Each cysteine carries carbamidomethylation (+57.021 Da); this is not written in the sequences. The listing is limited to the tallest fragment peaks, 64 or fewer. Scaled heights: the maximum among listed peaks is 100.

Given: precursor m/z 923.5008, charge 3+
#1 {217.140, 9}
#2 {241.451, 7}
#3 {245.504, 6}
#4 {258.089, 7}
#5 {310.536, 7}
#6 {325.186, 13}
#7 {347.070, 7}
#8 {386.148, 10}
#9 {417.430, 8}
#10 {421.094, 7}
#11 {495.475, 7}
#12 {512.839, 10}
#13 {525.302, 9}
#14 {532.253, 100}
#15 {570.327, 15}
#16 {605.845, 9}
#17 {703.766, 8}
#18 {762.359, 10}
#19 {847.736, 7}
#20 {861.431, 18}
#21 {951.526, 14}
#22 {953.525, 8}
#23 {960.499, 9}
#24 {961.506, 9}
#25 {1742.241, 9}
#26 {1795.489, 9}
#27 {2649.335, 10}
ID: NPLLSMVTLLGAAIATGNAVVMVPCQK
Reliability: tentative
Alternatives: -
Precursor neutral mass: 2767.481 Da
Labelled peaks:
532.253	y_4+
762.359	y_6+
861.431	y_7+
960.499	y_8+
325.186	b_3+
525.302	b_5+
951.526	b_9-H2O+
258.089	PC internal
386.148	PCQ internal
961.506	y_8+ isotope

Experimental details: The sample was sourced from Sparus aurata. The sample: material: liver; trial: net handling; time: 45 days. The peptides result from digestion with trypsin. Instrument | Q Exactive.